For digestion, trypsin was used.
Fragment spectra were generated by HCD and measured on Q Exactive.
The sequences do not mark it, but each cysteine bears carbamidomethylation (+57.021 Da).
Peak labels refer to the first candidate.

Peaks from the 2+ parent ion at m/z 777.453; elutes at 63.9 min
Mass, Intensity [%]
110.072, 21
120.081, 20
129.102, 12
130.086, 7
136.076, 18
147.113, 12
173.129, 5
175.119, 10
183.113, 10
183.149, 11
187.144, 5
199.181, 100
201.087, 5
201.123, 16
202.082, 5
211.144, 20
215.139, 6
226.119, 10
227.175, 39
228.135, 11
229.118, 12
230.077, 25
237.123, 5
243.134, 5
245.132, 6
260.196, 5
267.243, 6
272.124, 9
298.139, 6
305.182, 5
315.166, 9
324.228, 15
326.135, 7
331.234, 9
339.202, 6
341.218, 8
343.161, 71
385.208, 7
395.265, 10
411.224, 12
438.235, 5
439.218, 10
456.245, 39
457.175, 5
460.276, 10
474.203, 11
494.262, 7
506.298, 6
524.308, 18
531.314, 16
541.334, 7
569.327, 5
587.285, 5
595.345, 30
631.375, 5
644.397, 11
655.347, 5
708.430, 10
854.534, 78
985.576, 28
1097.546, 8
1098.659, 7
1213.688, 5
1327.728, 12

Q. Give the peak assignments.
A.
  147.113 y1 +K
  260.196 y2 +I
  331.234 y3 +A
  460.276 y4 +E
  531.314 y5 +A
  644.397 y6 +L
  854.534 y8 +PL
  985.576 y9 +M
  1098.659 y10 +L
  1213.688 y11 +D
  1327.728 y12 +N
  227.175 b2 +LI
  341.218 b3 +N
  456.245 b4 +D
  569.327 b5 +L
  129.102 y1-H2O
  130.086 y1-NH3
  438.235 b4-H2O
  439.218 b4-NH3
  199.181 a2
  541.334 a5
  183.149 internal-PL-CO
  201.087 internal-AE
  201.123 internal-DL-CO
  202.082 internal-ND-CO
  211.144 internal-PL
  228.135 internal-IN
  229.118 internal-DL
  230.077 internal-ND
  245.132 internal-LM
  272.124 internal-AEA
  324.228 internal-PLL
  343.161 internal-IND
  385.208 internal-LAEA
  395.265 internal-PLLA
  474.203 internal-NDLM
  524.308 internal-PLLAE
  595.345 internal-PLLAEA

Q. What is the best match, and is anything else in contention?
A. LINDLMPLLAEAIK, secure

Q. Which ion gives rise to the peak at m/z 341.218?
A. m/z 341.218 is b3: the first 3 residues (LIN), charge 1+.

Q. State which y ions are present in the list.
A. y1, y2, y3, y4, y5, y6, y8, y9, y10, y11 and y12.